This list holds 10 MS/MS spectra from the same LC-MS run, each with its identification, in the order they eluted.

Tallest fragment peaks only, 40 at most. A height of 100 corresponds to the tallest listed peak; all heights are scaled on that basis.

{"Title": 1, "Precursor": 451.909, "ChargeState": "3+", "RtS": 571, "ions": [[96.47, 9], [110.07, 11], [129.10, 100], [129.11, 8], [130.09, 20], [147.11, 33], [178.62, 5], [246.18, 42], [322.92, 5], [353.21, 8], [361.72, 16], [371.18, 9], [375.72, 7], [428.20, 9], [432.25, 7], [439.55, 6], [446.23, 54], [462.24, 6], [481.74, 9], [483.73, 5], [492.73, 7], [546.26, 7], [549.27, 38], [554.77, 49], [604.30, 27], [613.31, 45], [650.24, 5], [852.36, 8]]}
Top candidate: KKLEGGHGDGEVK
P(correct): 0.99
Monoisotopic mass: 1352.7048 Da; Protein: Amino acid transporter (WBGene00112299, A0A2A6D365); Taxon: Pristionchus pacificus
Annotated peaks: 147.11 [y1], 246.18 [y2], 432.25 [y4], 604.30 [y6], 371.18 [y7(2+)], 428.20 [y9(2+)], 492.73 [y10(2+)], 549.27 [y11(2+)], 613.31 [y12(2+)], 129.10 [b2(2+)], 375.72 [b7(2+)], 554.77 [b11(2+)], 130.09 [y1-17], 481.74 [b10-17(2+)], 546.26 [b11-17(2+)], 446.23 [p-17(3+)], 110.07 [imm. H]

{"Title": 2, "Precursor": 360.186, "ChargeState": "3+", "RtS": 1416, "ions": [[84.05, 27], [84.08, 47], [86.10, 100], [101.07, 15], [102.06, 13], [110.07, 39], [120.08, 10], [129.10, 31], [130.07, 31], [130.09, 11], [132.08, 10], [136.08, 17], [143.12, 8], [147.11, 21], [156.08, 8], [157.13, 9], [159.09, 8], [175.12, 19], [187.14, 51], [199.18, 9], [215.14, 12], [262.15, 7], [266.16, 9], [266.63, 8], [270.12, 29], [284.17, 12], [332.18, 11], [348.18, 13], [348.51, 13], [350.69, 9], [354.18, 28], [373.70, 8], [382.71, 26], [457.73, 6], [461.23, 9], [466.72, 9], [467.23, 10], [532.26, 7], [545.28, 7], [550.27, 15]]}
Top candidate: QWTIEHHK
P(correct): 0.99
Monoisotopic mass: 1077.5356 Da; Protein: Adenylyl cyclase-associated protein (WBGene00273298, A0A2A6C6V5); Taxon: Pristionchus pacificus
Annotated peaks: 147.11 [y1], 284.17 [y2], 550.27 [y4], 332.18 [y5(2+)], 382.71 [y6(2+)], 466.72 [b7(2+)], 129.10 [y1-18], 130.09 [y1-17], 266.16 [y2-18], 266.63 [y4-18(2+)], 373.70 [y6-18(2+)], 467.23 [y7-17(2+)], 101.07 [a1], 354.18 [p-18(3+)], 187.14 [TI-28 internal], 215.14 [TI internal], 84.05 [imm. E-18], 84.08 [imm. K-17], 86.10 [imm. L/I], 102.06 [imm. E], 110.07 [imm. H], 159.09 [imm. W]

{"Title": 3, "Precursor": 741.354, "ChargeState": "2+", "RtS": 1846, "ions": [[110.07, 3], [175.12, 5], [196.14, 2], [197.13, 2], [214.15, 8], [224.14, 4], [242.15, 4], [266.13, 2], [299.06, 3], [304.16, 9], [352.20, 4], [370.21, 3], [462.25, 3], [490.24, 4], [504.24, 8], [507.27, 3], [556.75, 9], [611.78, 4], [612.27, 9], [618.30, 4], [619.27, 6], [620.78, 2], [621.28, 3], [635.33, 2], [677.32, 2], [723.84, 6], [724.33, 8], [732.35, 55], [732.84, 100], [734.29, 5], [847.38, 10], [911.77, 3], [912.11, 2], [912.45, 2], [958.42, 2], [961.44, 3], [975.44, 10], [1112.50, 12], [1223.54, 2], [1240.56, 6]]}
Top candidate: QIQHQLDDAEER
P(correct): 0.99
Monoisotopic mass: 1480.6906 Da; Protein: Unc-54 (WBGene00117763, A0A2A6B7G8); Taxon: Pristionchus pacificus
Annotated peaks: 175.12 [y1], 304.16 [y2], 504.24 [y4], 619.27 [y5], 734.29 [y6], 847.38 [y7], 975.44 [y8], 1112.50 [y9], 556.75 [y9(2+)], 1240.56 [y10], 620.78 [y10(2+)], 677.32 [y11(2+)], 242.15 [b2], 370.21 [b3], 507.27 [b4], 635.33 [b5], 958.42 [y8-17], 1223.54 [y10-17], 611.78 [y10-18(2+)], 612.27 [y10-17(2+)], 224.14 [b2-18], 352.20 [b3-18], 490.24 [b4-17], 618.30 [b5-17], 961.44 [b8-17], 214.15 [a2], 732.35 [p-18(2+)], 732.84 [p-17(2+)], 266.13 [QH internal], 110.07 [imm. H], 621.28 [y10(2+) 13C]

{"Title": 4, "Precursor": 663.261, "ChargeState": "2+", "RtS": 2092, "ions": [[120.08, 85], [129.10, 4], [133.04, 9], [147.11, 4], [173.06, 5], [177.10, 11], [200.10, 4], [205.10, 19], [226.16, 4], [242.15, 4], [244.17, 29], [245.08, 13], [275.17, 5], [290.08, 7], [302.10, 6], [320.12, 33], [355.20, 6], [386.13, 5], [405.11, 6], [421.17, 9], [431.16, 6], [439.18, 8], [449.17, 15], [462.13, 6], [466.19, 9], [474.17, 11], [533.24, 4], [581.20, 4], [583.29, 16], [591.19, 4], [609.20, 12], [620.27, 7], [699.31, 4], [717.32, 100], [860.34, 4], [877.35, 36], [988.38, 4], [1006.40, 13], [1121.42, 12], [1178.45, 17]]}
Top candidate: FGDEC(cam)PSC(cam)EPK
P(correct): 0.99
Monoisotopic mass: 1324.5064 Da
Annotated peaks: 147.11 [y1], 244.17 [y2], 533.24 [y4], 620.27 [y5], 717.32 [y6], 877.35 [y7], 439.18 [y7(2+)], 1006.40 [y8], 1121.42 [y9], 1178.45 [y10], 205.10 [b2], 320.12 [b3], 449.17 [b4], 609.20 [b5], 129.10 [y1-18], 226.16 [y2-18], 355.20 [y3-18], 699.31 [y6-18], 988.38 [y8-18], 431.16 [b4-18], 591.19 [b5-18], 177.10 [a2], 421.17 [a4], 581.20 [a5], 173.06 [GD internal], 245.08 [DE internal], 290.08 [EC(cam) internal], 302.10 [GDE internal], 405.11 [DEC(cam) internal], 462.13 [GDEC(cam) internal], 474.17 [EC(cam)PS internal], 120.08 [imm. F], 133.04 [imm. C(cam)]

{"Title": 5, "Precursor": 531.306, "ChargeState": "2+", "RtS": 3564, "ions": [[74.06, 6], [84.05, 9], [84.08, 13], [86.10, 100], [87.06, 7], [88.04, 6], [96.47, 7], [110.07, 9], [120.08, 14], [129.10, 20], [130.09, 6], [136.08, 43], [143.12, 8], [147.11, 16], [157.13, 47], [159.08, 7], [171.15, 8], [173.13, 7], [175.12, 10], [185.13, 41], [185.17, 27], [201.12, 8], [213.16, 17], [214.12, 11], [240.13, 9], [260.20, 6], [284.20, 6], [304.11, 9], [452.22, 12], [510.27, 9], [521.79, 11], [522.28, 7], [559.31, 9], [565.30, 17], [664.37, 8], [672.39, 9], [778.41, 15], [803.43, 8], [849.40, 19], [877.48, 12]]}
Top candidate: AIVNVIGM(ox)TK
P(correct): 0.99
Monoisotopic mass: 1060.5951 Da; Protein: HEAT domain-containing protein (WBGene00091993, A0A2A6BR19); Taxon: Pristionchus pacificus
Annotated peaks: 147.11 [y1], 452.22 [y4], 565.30 [y5], 664.37 [y6], 778.41 [y7], 877.48 [y8], 185.13 [b2], 284.20 [b3], 129.10 [y1-18], 130.09 [y1-17], 157.13 [a2], 185.17 [IV-28 internal], 213.16 [IV internal], 214.12 [VN internal], 74.06 [imm. T], 84.08 [imm. K-17], 86.10 [imm. L/I], 87.06 [imm. N]

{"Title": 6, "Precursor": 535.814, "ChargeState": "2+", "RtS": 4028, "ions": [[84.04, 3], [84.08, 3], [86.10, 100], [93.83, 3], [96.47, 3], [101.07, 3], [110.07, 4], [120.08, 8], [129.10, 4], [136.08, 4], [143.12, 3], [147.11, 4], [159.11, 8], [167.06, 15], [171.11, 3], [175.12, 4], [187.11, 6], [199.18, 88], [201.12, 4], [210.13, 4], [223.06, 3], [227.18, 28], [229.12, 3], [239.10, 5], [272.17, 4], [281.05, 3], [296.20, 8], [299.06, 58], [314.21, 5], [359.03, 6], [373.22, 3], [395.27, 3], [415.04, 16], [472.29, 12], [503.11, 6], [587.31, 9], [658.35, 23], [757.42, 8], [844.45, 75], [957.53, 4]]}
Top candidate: IISVADVTPR
P(correct): 0.99
Monoisotopic mass: 1069.6132 Da; Protein: Pat-4 (WBGene00091821, A0A454Y3J9); Taxon: Pristionchus pacificus
Annotated peaks: 175.12 [y1], 272.17 [y2], 373.22 [y3], 472.29 [y4], 587.31 [y5], 658.35 [y6], 757.42 [y7], 844.45 [y8], 957.53 [y9], 227.18 [b2], 314.21 [b3], 296.20 [b3-18], 395.27 [b4-18], 199.18 [a2], 143.12 [VA-28 internal], 159.11 [SV-28 internal], 171.11 [VA internal], 187.11 [SV internal], 201.12 [IS internal], 86.10 [imm. L/I]

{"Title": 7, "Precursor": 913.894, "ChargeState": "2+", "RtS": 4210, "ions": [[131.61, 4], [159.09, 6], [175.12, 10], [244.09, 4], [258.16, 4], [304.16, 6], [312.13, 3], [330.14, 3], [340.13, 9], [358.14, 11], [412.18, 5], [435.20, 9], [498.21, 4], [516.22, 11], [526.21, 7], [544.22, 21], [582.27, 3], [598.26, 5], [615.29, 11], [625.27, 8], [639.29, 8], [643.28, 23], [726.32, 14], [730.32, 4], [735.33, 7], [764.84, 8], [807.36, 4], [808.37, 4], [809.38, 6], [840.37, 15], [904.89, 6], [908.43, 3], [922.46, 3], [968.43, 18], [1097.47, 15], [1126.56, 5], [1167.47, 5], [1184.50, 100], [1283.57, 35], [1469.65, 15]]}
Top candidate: GGGGEWVSEQNSGFMER
P(correct): 0.99
Monoisotopic mass: 1825.7690 Da; Protein: Col-46 (WBGene00112425, A0A2A6CC04); Taxon: Pristionchus pacificus
Annotated peaks: 175.12 [y1], 304.16 [y2], 435.20 [y3], 582.27 [y4], 639.29 [y5], 726.32 [y6], 840.37 [y7], 968.43 [y8], 1097.47 [y9], 1184.50 [y10], 1283.57 [y11], 1469.65 [y12], 735.33 [y12(2+)], 358.14 [b5], 544.22 [b6], 643.28 [b7], 1167.47 [y10-17], 340.13 [b5-18], 526.21 [b6-18], 625.27 [b7-18], 330.14 [a5], 516.22 [a6], 615.29 [a7], 904.89 [p-18(2+)], 244.09 [GGE internal], 159.09 [imm. W]

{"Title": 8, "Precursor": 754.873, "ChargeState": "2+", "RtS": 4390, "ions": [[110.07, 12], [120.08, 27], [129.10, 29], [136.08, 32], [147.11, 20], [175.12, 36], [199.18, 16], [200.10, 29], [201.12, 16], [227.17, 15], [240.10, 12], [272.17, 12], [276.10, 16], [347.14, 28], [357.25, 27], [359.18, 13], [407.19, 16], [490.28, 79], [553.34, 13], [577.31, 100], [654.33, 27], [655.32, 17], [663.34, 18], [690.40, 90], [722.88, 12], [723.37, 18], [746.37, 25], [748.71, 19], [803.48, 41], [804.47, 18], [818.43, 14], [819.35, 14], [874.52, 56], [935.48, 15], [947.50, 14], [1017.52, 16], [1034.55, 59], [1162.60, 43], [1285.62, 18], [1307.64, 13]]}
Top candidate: GAAM(ox)QC(cam)AILSPAFR
P(correct): 0.99
Monoisotopic mass: 1507.7276 Da; Protein: Hsp-110 protein (WBGene00101644, A0A2A6CD08); Taxon: Pristionchus pacificus
Annotated peaks: 175.12 [y1], 490.28 [y4], 577.31 [y5], 690.40 [y6], 803.48 [y7], 874.52 [y8], 1034.55 [y9], 1162.60 [y10], 655.32 [y11(2+)], 200.10 [b3], 347.14 [b4], 819.35 [b8], 1017.52 [y9-17], 722.88 [p-64(2+)], 199.18 [IL-28 internal], 201.12 [LS internal], 227.17 [IL internal], 276.10 [M(ox)Q internal], 120.08 [imm. F], 723.37 [p-64(2+) 13C]

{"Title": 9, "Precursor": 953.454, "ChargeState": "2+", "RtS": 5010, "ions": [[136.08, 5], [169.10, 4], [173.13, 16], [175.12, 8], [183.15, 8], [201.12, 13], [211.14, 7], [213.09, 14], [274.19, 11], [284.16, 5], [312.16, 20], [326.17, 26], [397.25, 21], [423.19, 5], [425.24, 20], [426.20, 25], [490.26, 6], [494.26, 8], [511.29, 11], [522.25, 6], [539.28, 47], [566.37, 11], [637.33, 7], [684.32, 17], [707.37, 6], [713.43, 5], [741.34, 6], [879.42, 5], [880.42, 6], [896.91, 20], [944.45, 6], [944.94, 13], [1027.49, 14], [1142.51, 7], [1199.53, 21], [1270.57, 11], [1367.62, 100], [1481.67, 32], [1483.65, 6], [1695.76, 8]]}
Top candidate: LPDVNPAGDFNEFSEVR
P(correct): 0.99
Monoisotopic mass: 1904.8905 Da; Protein: FXNA-like protease (WBGene00092645, A0A2A6CW50); Taxon: Pristionchus pacificus
Annotated peaks: 175.12 [y1], 274.19 [y2], 490.26 [y4], 637.33 [y5], 880.42 [y7], 1027.49 [y8], 1142.51 [y9], 1199.53 [y10], 1270.57 [y11], 1367.62 [y12], 684.32 [y12(2+)], 1481.67 [y13], 741.34 [y13(2+)], 1695.76 [y15], 896.91 [y16(2+)], 211.14 [b2], 326.17 [b3], 425.24 [b4], 539.28 [b5], 707.37 [b7], 879.42 [b9], 522.25 [b5-17], 183.15 [a2], 397.25 [a4], 511.29 [a5], 944.45 [p-18(2+)], 944.94 [p-17(2+)], 169.10 [PA internal], 213.09 [PD internal], 312.16 [PDV internal], 426.20 [PDVN internal]

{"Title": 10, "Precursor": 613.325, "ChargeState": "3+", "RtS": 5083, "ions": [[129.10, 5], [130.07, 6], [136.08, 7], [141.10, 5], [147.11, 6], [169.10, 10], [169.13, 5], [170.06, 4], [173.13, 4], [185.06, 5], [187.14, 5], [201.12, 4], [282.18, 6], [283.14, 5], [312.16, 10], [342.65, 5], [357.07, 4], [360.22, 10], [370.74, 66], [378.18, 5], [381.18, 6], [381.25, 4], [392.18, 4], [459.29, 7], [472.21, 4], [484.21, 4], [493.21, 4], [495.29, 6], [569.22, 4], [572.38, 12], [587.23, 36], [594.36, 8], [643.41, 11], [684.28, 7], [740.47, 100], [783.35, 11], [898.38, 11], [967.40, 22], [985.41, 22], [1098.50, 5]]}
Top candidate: DPTSGEPVDSLPALVNVK
P(correct): 0.95
Monoisotopic mass: 1836.9469 Da; Protein: Basement membrane-specific heparan sulfate proteoglycan core protein (WBGene00099475, A0A8R1YA67); Taxon: Pristionchus pacificus
Annotated peaks: 147.11 [y1], 360.22 [y3], 459.29 [y4], 572.38 [y5], 643.41 [y6], 740.47 [y7], 370.74 [y7(2+)], 587.23 [b6], 684.28 [b7], 783.35 [b8], 898.38 [b9], 985.41 [b10], 1098.50 [b11], 129.10 [y1-18], 569.22 [b6-18], 967.40 [b10-18], 141.10 [PA-28 internal], 169.10 [PA internal], 173.13 [SL-28 internal], 201.12 [SL internal], 282.18 [LPA internal], 312.16 [PVD internal], 381.25 [PALV internal], 495.29 [PALVN internal], 594.36 [PALVNV internal]

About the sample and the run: The study covers Caenorhabditis briggsae and Pristionchus pacificus. The study tests whether the nematode GTSF-1 binds the RNA-dependent RNA polymerase RRF-3, rather than PIWI, across nematode species, and maps the binding domain. Immunoprecipitation with mass spectrometry of GTSF-1 from gravid adult lysates of C. briggsae and P. pacificus was compared with rabbit IgG control pull-downs or gtsf-1 deletion animals, with 4 biological replicates. Gravid adult lysate immunoprecipitation; short SDS-PAGE run, in-gel trypsin digestion, StageTip desalting; nano-LC C18 94 min gradient on Q Exactive Plus, top 10 data-dependent acquisition, label-free quantification with MaxQuant. Recorded for this sample: material: whole animals (gravid adults); genotype: wild type; treatment: IgG control (rabbit IgG); time: adult; extract: immunoprecipitation. Enzymatic digestion was performed using trypsin. Precursors were fragmented using HCD; instrument: Q Exactive Plus.